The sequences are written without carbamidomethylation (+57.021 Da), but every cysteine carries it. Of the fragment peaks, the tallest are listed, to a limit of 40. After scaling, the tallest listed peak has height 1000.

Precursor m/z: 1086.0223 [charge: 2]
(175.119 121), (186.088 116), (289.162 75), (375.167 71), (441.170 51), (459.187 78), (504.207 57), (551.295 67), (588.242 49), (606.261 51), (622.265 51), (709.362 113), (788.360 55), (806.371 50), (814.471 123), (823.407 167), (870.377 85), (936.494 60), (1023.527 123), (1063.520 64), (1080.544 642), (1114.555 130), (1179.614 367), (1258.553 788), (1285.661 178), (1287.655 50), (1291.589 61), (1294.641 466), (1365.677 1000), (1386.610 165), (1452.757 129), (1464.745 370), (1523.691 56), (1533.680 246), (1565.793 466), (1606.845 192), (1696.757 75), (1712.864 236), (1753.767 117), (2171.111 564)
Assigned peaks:
175.119 → y1
289.162 → y2
551.295 → y4
709.362 → y6
823.407 → y7
936.494 → y8
1023.527 → y9
1080.544 → y10
1179.614 → y11
1294.641 → y12
1365.677 → y13
1464.745 → y14
1565.793 → y15
1712.864 → y16
186.088 → b2
459.187 → b5
806.371 → b8
1063.520 → y10-NH3
441.170 → b5-H2O
588.242 → b6-H2O
788.360 → b8-H2O
Peptide: GQDGTFTVADVGSLNGTYVNR (0.99)
Molecular formula: C92H143N27O34
Monoisotopic mass: 2170.0291 Da
Error: +0.4 ppm
Backbone bonds with an ion: 15 of 20
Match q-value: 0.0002
Protein match: Glycogen accumulation regulator GarA (garA, A0ABY3ZBN6)
Location: 202-222
Protein's organism: Streptomyces rimosus
Measured neutral mass: 2170.030 Da
Residues the ladder does not order: G1-Q2, D3-T5, G16-T17, Y18-V19

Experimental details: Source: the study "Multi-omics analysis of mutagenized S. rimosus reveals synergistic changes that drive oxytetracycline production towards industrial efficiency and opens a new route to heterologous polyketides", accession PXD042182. Species sampled: Streptomyces rimosus subsp. rimosus. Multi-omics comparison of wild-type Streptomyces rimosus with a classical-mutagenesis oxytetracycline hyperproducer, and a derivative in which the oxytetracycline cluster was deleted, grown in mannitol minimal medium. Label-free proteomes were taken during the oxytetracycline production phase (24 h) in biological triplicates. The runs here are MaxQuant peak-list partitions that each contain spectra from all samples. Recorded for this sample: material: cells. Digestion: trypsin. Instrument of acquisition: Q Exactive HF. Fragment peaks have been charge-reduced to 1+ wherever their charge could be determined.